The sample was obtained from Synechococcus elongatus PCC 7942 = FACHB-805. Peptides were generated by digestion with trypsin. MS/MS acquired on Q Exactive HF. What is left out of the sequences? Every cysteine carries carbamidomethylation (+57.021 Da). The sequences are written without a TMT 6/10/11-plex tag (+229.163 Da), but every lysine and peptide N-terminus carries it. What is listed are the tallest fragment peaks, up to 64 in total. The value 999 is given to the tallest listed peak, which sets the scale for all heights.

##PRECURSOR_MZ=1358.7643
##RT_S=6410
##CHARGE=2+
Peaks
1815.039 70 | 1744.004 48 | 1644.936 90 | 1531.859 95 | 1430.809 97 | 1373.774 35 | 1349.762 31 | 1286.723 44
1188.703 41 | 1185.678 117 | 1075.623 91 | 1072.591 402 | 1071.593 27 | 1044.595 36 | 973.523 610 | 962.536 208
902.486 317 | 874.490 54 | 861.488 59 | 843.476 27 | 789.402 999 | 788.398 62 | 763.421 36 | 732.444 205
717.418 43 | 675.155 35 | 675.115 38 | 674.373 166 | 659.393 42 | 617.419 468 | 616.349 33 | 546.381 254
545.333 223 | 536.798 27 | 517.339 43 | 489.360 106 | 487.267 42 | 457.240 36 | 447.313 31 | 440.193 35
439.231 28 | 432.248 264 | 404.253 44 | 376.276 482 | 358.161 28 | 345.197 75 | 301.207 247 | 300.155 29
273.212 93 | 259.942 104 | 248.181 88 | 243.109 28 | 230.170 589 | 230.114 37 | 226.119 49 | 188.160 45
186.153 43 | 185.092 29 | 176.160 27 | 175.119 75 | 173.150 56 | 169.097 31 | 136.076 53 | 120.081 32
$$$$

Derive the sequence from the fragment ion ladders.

The precursor is at m/z 1358.7643, its charge is 2+, and its neutral mass is 2715.514 Da.

y ladder from the C-terminus, baseline water + proton = 19.018:
y1 376.276: +357.258 = K(+229.16)
y2 489.360: +113.084 = L/I
y3 546.381: +57.021 = G
y4 617.419: +71.038 = A
y5 732.444: +115.025 = D
y6 861.488: +129.044 = E
y7 962.536: +101.048 = T
y8 1075.623: +113.087 = L/I
y9 1188.703: +113.080 = L/I
y11 1373.774: +185.071 = a gap consistent with A + N, or G + Q
y12 1430.809: +57.035 = G
y13 1531.859: +101.050 = T
y14 1644.936: +113.077 = L/I
y15 1744.004: +99.068 = V
y16 1815.039: +71.035 = A
From the final y ion to the whole peptide (MH+): 901.48 = a gap of unknown composition

b ladder as read from the N-terminus, with a proton (1.007) as the base:
b1 301.207: +300.200 = A with the terminal +229.16
b2 432.248: +131.041 = M
b3 545.333: +113.085 = L/I
b4 674.373: +129.040 = E
b5 789.402: +115.029 = D
b6 902.486: +113.084 = L/I
b7 973.523: +71.037 = A
b8 1072.591: +99.068 = V
b9 1185.678: +113.087 = L/I
b10 1286.723: +101.045 = T

Combined: AMLEDLAVLTG{185.071}LLTEDAGLK. These steps give only the mass of each gap. L stands for leucine or isoleucine, which have the same mass.

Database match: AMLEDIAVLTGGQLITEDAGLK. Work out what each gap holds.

Gap 185.071 -> GQ (185.080)
Whole peptide: calculated 2715.513 Da, measured 2715.514.

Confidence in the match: 99%
Peak annotations: 376.276 y1; 489.360 y2; 546.381 y3; 617.419 y4; 732.444 y5; 861.488 y6; 962.536 y7; 1075.623 y8; 1188.703 y9; 1373.774 y11; 1430.809 y12; 1531.859 y13; 1644.936 y14; 1744.004 y15; 1815.039 y16; 301.207 b1; 432.248 b2; 545.333 b3; 674.373 b4; 789.402 b5; 902.486 b6; 973.523 b7; 1072.591 b8; 1185.678 b9; 1286.723 b10; 843.476 y6-H2O; 273.212 a1; 404.253 a2; 517.339 a3; 874.490 a6; 1044.595 a8; 1349.762 parent-H2O²⁺; 243.109 int(GGQ); 300.155 int(DIA); 358.161 int(LED); 230.170 whole tag